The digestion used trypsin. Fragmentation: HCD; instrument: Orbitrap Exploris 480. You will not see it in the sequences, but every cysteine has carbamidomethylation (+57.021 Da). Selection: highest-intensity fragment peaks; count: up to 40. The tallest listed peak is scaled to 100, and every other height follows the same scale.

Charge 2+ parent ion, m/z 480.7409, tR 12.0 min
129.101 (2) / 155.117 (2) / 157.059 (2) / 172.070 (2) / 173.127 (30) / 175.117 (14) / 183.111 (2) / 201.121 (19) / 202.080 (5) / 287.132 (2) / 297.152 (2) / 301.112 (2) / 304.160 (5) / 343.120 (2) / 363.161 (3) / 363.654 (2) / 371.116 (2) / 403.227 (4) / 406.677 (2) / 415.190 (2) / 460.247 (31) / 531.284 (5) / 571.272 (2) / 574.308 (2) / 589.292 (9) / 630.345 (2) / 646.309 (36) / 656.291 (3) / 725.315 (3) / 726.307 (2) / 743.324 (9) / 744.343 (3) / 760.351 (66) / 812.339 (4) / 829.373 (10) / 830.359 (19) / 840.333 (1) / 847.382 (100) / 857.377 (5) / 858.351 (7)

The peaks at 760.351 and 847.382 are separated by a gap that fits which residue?
The residue mass of serine (S) is 87.032, which matches the gap of 87.031.

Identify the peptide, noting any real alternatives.
ISNGEGVER (prob. 99%)

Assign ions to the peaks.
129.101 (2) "?" / 155.117 (2) "?" / 157.059 (2) "?" / 172.070 (2) "int NG" / 173.127 (30) "a2" / 175.117 (14) "y1" / 183.111 (2) "b2-H2O" / 201.121 (19) "b2" / 202.080 (5) "int SN" / 287.132 (2) "y2-NH3" / 297.152 (2) "b3-H2O" / 301.112 (2) "int NGE" / 304.160 (5) "y2" / 343.120 (2) "?" / 363.161 (3) "?" / 363.654 (2) "?" / 371.116 (2) "?" / 403.227 (4) "y3" / 406.677 (2) "?" / 415.190 (2) "y8-H2O(2+)" / 460.247 (31) "y4" / 531.284 (5) "?" / 571.272 (2) "?" / 574.308 (2) "?" / 589.292 (9) "y5" / 630.345 (2) "?" / 646.309 (36) "y6" / 656.291 (3) "?" / 725.315 (3) "?" / 726.307 (2) "?" / 743.324 (9) "y7-NH3" / 744.343 (3) "?" / 760.351 (66) "y7" / 812.339 (4) "?" / 829.373 (10) "y8-H2O" / 830.359 (19) "y8-NH3" / 840.333 (1) "?" / 847.382 (100) "y8" / 857.377 (5) "?" / 858.351 (7) "?"